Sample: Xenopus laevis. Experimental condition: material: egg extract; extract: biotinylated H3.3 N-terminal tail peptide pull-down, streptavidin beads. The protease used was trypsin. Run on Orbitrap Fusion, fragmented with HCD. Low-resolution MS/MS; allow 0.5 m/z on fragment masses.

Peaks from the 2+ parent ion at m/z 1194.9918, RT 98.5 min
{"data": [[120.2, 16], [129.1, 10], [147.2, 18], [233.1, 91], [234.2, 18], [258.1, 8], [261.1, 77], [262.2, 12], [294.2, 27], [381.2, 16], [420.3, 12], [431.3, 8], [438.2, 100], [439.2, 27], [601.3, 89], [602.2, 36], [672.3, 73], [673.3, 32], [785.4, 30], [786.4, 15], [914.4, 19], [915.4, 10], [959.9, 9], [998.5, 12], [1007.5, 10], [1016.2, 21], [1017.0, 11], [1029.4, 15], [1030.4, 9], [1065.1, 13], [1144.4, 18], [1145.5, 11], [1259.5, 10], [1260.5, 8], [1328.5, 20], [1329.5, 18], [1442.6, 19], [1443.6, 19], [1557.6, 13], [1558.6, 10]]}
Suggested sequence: FILGSSEDNS(+79.97)DDDELAYGSFK (0.50); alternatively FILGSS(+79.97)EDNSDDDELAYGSFK (0.25); alternatively FILGS(+79.97)SEDNSDDDELAYGSFK (0.20)
The peaks do not settle the modification site.
From protein: acetyl-CoA carboxylase (LOC108715603, A0A1L8HZX3); Position in protein: 128-148; Protein's organism: Xenopus laevis; Precursor neutral mass: 2387.969 Da
Peak identities under the best match:
147.2,y1
294.2,y2
381.2,y3
438.2,y4
601.3,y5
672.3,y6
785.4,y7
914.4,y8
1029.4,y9
1144.4,y10
1259.5,y11
1065.1,y19++
261.1,b2
431.3,b4
129.1,y1-H2O
420.3,y4-H2O
1328.5,y12-H3PO4
1442.6,y13-H3PO4
1557.6,y14-H3PO4
1016.2,y19-H3PO4++
233.1,a2
439.2,y4 iso1
602.2,y5 iso1
673.3,y6 iso1
786.4,y7 iso1
915.4,y8 iso1
1030.4,y9 iso1
1145.5,y10 iso1
1260.5,y11 iso1
1329.5,y12-H3PO4 iso1
1443.6,y13-H3PO4 iso1
1558.6,y14-H3PO4 iso1